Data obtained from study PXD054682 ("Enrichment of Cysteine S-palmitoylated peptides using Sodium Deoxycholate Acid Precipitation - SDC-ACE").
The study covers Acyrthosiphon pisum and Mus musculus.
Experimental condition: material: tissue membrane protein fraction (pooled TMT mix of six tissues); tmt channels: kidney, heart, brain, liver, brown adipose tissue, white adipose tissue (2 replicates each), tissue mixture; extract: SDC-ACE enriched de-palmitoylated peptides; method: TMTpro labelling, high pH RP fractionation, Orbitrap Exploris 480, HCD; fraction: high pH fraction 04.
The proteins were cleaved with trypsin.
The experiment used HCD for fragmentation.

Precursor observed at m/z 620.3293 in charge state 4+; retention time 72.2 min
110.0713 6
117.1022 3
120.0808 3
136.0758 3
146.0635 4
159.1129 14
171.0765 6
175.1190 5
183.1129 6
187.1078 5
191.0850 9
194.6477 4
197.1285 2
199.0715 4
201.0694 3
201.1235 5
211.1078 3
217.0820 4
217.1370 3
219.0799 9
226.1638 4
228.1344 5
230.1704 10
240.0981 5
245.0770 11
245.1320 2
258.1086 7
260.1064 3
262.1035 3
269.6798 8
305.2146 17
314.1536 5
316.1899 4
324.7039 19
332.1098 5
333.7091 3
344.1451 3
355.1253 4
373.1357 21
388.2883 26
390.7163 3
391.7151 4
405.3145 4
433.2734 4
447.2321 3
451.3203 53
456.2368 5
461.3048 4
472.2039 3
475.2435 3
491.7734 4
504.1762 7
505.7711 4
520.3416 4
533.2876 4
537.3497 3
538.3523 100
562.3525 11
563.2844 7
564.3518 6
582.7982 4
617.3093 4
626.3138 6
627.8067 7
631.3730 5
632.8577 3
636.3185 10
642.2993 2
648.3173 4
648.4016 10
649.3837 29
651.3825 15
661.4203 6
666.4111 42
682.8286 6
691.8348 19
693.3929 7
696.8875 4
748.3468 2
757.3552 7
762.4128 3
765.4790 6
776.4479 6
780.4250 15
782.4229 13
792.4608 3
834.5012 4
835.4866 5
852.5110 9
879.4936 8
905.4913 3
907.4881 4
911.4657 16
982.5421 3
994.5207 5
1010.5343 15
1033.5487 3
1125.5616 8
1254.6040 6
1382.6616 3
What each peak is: y_1 +K(tmtpro) = 451.3203; y_1 2+ = 226.1638; y_2 +S = 538.3523; y_2 2+ = 269.6798; y_3 +Q = 666.4111; y_3 2+ = 333.7091; y_4 +V = 765.4790; y_5 +S = 852.5110; b_2 +MS = 219.0799; b_4 +MK(tmtpro) = 782.4229; b_4 2+ = 391.7151; b_5 +E = 911.4657; b_5 2+ = 456.2368; b_6 +V = 1010.5343; b_6 2+ = 505.7711; b_7 +D = 1125.5616; b_7 2+ = 563.2844; b_8 +E = 1254.6040; b_8 2+ = 627.8067; b_9 +Q = 1382.6616; b_9 2+ = 691.8348; b_10 2+ +M = 757.3552; y_2-H2O = 520.3416; y_3-H2O = 648.4016; y_3-NH3 = 649.3837; y_3-H2O 2+ = 324.7039; y_5-H2O = 834.5012; y_5-NH3 = 835.4866; b_2-H2O = 201.0694; b_3-H2O = 332.1098; b_5-H2O 2+ = 447.2321; b_9-H2O 2+ = 682.8286; b_10-H2O 2+ = 748.3468; a_2 = 191.0850; a_6 = 982.5421; int. SV-CO = 159.1129; int. LS-H2O = 183.1129; int. SV = 187.1078; int. LS = 201.1235; int. DE-CO = 217.0820; int. ML-CO = 217.1370; int. VQ = 228.1344; int. EQ-H2O = 240.0981; int. DE = 245.0770; int. ML = 245.1320; int. EQ = 258.1086; int. QM = 260.1064; int. EVD = 344.1451; int. DEQ-H2O = 355.1253; int. DEQ = 373.1357; int. VDEQ = 472.2039; int. DEQM = 504.1762; int. K(tmtpro)E = 562.3525; int. MK(tmtpro) = 564.3518; int. SMK(tmtpro) = 651.3825; int. K(tmtpro)EV = 661.4203; int. MK(tmtpro)E = 693.3929; int. K(tmtpro)EVD = 776.4479; int. SMK(tmtpro)E = 780.4250; int. MK(tmtpro)EV = 792.4608; cleaved tag = 305.2146
Assignment: MSMK(tmtpro)EVDEQMLSVQSK(tmtpro)
Estimated probability: 99%
Competing matches: none in contention
Modified residues: a TMTpro tag on K4 and a TMTpro tag on K16 | Elemental formula: C92[13C]14H182N22[15N]4O34S3 | Theoretical neutral mass: 2477.2825 Da | Bond coverage: 13 of 15 | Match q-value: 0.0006